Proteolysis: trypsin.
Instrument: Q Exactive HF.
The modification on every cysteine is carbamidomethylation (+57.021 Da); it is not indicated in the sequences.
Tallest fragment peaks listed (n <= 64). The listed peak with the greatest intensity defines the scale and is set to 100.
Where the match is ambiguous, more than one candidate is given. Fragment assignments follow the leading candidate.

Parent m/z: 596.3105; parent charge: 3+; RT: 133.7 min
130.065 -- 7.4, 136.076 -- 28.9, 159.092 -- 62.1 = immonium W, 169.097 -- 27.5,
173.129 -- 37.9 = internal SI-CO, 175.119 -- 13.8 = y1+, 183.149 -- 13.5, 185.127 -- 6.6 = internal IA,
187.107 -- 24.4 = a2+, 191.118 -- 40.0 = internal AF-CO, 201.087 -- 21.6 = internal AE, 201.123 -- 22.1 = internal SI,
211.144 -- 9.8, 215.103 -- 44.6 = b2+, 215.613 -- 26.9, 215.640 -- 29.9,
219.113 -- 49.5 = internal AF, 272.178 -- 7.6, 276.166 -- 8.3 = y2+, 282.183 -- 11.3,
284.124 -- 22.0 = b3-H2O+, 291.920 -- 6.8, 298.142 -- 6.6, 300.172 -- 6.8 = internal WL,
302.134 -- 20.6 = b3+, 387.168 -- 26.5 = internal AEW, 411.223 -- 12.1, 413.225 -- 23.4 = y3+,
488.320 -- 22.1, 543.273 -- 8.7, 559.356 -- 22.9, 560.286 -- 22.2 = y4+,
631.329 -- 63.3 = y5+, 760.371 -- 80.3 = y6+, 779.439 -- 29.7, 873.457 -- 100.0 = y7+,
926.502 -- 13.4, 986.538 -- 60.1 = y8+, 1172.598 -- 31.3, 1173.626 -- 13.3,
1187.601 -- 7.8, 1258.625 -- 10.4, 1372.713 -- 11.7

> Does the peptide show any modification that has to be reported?
No, none.

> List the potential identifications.
VDSIAEWLLEAFHTR (0.99)

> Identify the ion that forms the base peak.
That's y7+ at m/z 873.457, in other words the last 7 residues (LEAFHTR), charge 1+.

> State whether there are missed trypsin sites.
Missed cleavages: none.

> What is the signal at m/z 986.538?
The ion y8+ accounts for m/z 986.538: the last 8 residues (LLEAFHTR), charge 1+.